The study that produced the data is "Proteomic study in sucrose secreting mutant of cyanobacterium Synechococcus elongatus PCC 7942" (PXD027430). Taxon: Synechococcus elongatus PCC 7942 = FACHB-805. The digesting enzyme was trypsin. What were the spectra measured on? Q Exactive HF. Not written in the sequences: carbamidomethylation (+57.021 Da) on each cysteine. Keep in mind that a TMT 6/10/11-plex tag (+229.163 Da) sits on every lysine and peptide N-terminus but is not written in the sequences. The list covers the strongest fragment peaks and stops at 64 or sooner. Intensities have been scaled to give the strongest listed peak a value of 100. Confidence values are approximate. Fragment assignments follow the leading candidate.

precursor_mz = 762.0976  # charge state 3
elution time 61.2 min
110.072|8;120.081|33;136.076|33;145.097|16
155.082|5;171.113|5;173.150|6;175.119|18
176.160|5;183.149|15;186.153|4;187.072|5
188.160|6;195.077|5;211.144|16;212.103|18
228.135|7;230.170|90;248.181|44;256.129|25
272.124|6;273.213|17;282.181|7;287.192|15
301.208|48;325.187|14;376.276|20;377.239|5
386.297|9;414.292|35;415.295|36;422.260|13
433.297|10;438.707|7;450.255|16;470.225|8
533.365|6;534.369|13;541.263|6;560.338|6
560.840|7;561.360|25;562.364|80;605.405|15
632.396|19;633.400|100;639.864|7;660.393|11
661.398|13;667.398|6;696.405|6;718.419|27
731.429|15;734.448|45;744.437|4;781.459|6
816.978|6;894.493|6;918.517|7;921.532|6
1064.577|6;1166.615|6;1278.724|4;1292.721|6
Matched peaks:
376.276	y1 +K
921.532	y7
560.338	y9++ +VV
287.192	b1 +G
450.255	b2 +Y
660.393	b4 +PL
731.429	b5 +A
894.493	b6 +Y
422.260	a2
632.396	a4
136.076	imm Y
230.170	whole tag
560.840	y9++ M+1
Likeliest peptide: GYPLAYVGDVVGTGSSRK (fairly confident, 90%)
Calculated mass: 2283.2629 Da | Precursor mass error: +3.5 ppm | Matched intensity: 24% | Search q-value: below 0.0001 | Protein match: Aconitate hydratase B (Synpcc7942_0903, Q31PT6) | Protein positions: 221-238 | Neutral mass: 2283.271 Da